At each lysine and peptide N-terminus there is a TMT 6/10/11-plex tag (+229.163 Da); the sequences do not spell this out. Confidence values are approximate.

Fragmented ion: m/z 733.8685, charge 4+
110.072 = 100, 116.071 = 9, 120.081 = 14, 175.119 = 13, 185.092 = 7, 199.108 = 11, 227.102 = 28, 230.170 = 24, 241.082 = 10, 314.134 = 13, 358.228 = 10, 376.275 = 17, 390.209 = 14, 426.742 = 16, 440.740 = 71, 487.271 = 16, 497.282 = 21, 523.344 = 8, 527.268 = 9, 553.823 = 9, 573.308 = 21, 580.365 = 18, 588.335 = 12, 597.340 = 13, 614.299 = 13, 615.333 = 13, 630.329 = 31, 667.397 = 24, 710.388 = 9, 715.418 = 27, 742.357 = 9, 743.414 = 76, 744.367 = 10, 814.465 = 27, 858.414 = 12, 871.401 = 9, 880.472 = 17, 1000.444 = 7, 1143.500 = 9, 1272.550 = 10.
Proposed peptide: VEDGLHIISPELQEE(+14.02)EEQSHSQR
Estimated probability: 0.80
What each peak is:
immonium H	110.072
y1	175.119
internal SP	185.092
internal PE-CO	199.108
internal PE	227.102
intact tag	230.170
internal SPE	314.134
y3	390.209
b6^2	440.740
b7^2	497.282
y4	527.268
b8^2	553.823
b3	573.308
b9-H2O^2	588.335
b9^2	597.340
y5	614.299
b4	630.329
b11^2	710.388
a5	715.418
y6	742.357
b5	743.414
y7	871.401
b6	880.472
y8	1000.444
y9	1143.500
y10	1272.550

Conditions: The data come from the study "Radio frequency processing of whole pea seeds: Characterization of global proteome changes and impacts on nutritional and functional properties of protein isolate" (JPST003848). The sample originates from Lathyrus oleraceus subsp. oleraceus. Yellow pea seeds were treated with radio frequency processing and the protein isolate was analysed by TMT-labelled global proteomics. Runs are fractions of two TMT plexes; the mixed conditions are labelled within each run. Experimental condition: material: seed protein isolate. The proteins had been digested by trypsin. Spectra were recorded on Q Exactive using HCD fragmentation.